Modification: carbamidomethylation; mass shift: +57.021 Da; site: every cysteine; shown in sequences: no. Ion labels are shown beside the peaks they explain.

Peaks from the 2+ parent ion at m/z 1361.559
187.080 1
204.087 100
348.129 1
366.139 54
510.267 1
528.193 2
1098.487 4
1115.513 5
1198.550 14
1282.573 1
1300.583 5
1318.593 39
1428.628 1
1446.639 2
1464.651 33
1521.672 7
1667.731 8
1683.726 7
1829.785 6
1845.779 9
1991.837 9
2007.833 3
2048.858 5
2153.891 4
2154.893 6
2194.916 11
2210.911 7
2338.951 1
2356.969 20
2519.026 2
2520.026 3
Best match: no reliable match

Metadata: Protein digestion was performed with trypsin. The instrument was Q Exactive HF, and the fragmentation method was CID.